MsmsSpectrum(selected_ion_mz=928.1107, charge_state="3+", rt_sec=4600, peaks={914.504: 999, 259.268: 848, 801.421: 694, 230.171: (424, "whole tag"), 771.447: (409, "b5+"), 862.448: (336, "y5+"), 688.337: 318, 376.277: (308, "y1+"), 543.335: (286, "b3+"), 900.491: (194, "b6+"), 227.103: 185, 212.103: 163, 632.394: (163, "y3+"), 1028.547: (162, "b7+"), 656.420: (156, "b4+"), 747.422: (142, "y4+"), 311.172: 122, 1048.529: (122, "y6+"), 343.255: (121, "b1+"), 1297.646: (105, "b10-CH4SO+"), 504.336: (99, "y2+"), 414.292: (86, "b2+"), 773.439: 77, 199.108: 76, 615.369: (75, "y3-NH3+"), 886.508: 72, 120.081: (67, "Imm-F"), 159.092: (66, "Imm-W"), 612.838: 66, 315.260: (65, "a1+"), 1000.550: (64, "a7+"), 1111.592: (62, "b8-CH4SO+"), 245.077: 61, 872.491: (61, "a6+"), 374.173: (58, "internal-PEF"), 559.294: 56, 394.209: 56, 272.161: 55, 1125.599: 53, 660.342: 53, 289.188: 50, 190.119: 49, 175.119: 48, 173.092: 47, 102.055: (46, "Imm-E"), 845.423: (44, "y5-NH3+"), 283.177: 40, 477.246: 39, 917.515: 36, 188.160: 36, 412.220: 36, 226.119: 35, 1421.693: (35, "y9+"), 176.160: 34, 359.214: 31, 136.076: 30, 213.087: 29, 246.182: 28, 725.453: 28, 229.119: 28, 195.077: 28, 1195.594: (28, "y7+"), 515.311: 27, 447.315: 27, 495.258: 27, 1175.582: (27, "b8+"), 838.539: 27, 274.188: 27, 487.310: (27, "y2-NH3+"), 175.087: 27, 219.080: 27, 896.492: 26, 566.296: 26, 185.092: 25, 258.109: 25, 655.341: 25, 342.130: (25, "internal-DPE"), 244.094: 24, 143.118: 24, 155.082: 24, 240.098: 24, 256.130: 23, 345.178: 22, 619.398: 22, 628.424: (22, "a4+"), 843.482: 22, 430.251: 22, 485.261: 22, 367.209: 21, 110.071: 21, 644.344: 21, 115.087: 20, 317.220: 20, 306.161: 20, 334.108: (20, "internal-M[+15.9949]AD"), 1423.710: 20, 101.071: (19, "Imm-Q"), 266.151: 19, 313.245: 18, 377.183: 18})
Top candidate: [+229.1629]-IAELDEQM[+15.9949]ADPEFWN[+0.9840]DQQK[+229.1629]
Estimated confidence: secure
Modifications: a TMT 6/10/11-plex tag on the N-terminus, oxidation on M8, deamidation on N15 and a TMT 6/10/11-plex tag on K19 | Molecular formula: C116[13C]8H186N26[15N]2O42S | Calculated mass: 2781.3209 Da | Backbone bonds with an ion: 16 of 18 | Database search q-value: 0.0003 | Protein: Peptide chain release factor 2 (prfB, P28367) | Position in protein: 33-51 | Taxon: Bacillus subtilis | Precursor neutral mass: 2781.310 Da | Order taken from the database: A9-D10, P11-E12

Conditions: The sample was sourced from Bacillus subtilis PY79. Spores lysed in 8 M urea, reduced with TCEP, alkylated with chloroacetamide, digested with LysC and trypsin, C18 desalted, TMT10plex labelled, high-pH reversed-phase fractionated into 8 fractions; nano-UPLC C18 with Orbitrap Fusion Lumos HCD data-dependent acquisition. Recorded for this sample: strain: PY79; material: mature spores; extract: high pH reversed-phase peptide fraction; fraction: 1. Proteins were subjected to digestion with trypsin.